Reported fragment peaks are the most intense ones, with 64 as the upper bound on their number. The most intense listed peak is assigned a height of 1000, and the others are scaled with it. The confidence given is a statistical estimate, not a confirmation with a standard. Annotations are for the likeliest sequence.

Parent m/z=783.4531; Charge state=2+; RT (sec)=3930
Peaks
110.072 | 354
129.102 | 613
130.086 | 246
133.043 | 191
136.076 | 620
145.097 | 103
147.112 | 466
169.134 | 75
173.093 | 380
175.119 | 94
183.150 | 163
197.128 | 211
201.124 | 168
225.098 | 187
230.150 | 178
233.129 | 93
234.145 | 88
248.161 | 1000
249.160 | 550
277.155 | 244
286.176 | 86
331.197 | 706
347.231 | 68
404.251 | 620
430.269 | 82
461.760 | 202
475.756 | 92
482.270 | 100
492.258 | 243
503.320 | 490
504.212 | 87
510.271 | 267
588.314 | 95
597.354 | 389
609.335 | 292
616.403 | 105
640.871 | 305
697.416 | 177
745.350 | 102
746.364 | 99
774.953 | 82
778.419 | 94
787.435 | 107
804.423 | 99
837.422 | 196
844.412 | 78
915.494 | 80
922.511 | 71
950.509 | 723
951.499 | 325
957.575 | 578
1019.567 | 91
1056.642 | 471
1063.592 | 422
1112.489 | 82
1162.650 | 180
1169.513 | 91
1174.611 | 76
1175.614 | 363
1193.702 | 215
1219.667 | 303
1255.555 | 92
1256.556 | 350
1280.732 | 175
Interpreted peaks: y1+ +K = 147.112, y2+ +T = 248.161, y3+ +V = 347.231, y4+ +G = 404.251, y5+ +V = 503.320, y6+ +I = 616.403, y9+ +NNL = 957.575, y10+ +V = 1056.642, y11+ +H = 1193.702, y11++ = 597.354, y12+ +S = 1280.732, y12++ = 640.871, y13++ +L = 697.416, b2+ +TA = 173.093, b3+ +L = 286.176, b5+ +SH = 510.271, b6+ +V = 609.335, b8+ +NN = 837.422, b9+ +L = 950.509, b9++ = 475.756, b10+ +I = 1063.592, b11+ +V = 1162.650, y1-H2O+ = 129.102, y1-NH3+ = 130.086, y2-H2O+ = 230.150, b5-H2O+ = 492.258, a2+ = 145.097, a5+ = 482.270, a9+ = 922.511, internal LS = 201.124, internal SH = 225.098, imm. H = 110.072
Candidate peptides: {"TALSHVNNLIVGVTK": "99%"}
Modified residues: none
Molecular formula: C69H120N20O21
Precursor mass error: -1.3 ppm
Matched intensity: 62%
Backbone bonds with an ion: 12 of 14
Source protein: Large ribosomal subunit protein uL6 alpha-beta domain-containing protein (LOC101251592, A0A3Q7GZX3)
Position in protein: 75-89
Measured neutral mass: 1564.892 Da

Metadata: The sample derives from Solanum lycopersicum. Proteins were digested with trypsin. MS instrument: Q Exactive.